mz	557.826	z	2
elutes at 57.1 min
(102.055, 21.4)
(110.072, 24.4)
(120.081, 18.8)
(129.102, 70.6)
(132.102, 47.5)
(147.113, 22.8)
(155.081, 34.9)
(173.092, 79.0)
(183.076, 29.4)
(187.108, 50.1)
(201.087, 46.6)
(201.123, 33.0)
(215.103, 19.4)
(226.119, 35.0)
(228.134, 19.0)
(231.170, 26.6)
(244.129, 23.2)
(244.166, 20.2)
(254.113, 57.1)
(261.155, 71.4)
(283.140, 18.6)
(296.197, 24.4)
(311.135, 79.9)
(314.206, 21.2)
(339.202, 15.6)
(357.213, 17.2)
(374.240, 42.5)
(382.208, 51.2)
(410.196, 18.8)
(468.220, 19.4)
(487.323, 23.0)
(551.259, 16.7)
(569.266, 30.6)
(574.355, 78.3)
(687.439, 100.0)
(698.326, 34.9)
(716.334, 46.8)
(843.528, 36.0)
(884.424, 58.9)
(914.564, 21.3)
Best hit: EAAGVISLLNK
Estimated probability: 99%
Modified residues: none
Molecular formula: C49H87N13O16
Calculated mass: 1113.6394 Da
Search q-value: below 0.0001
Protein's organism: Drosophila melanogaster
Fragment ions: [(687.439, "y6"), (311.135, "b4-H2O"), (173.092, "a2"), (574.355, "y5"), (261.155, "y2"), (129.102, "y1-H2O"), (254.113, "b3-H2O"), (201.087, "b2"), (374.240, "y3"), (843.528, "y8"), (201.123, "int IS"), (183.076, "b2-H2O"), (296.197, "int ISL-H2O"), (244.129, "a3"), (487.323, "y4"), (147.113, "y1"), (102.055, "a1"), (914.564, "y9"), (314.206, "int ISL"), (228.134, "int LN"), (357.213, "y3-NH3")]

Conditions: Sample origin: Drosophila melanogaster. Cleavage enzyme: trypsin. Measured on Q Exactive (HCD).